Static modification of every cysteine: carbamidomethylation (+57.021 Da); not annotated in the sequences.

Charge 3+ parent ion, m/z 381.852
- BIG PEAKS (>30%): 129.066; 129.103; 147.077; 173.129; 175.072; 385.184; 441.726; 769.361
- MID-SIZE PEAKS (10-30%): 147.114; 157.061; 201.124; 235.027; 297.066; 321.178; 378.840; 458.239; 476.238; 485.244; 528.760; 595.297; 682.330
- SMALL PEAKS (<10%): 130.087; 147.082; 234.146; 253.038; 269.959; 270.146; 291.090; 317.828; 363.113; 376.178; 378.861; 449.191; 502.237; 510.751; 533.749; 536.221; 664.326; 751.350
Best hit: SSSLSSHHSSK (0.99)
Mods: none
Formula: C45H74N16O19
Theoretical neutral mass: 1142.5316 Da
Bonds covered: 10 of 10
Residues the ladder does not order: none
Assigned peaks: 129.103 = y1-18; 130.087 = y1-17; 147.077 = a2; 147.114 = y1; 157.061 = b2-18; 173.129 = int(SL-28); 175.072 = b2; 201.124 = int(SL); 234.146 = y2; 321.178 = y3; 376.178 = parent-17(3+); 385.184 = y7(2+); 441.726 = y8(2+); 449.191 = int(SSHH); 458.239 = y4; 476.238 = y9-18(2+); 485.244 = y9(2+); 528.760 = y10(2+); 595.297 = y5; 682.330 = y6; 751.350 = y7-18; 769.361 = y7

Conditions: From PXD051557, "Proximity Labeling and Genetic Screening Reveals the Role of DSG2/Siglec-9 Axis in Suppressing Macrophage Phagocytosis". Taxon: Homo sapiens. Conditions of this sample: strain: A375 melanoma cell line; material: cells; extract: streptavidin enrichment of biotinylated proteins. Enzymatic digestion was performed using trypsin. Note that the data were acquired on Q Exactive with HCD fragmentation.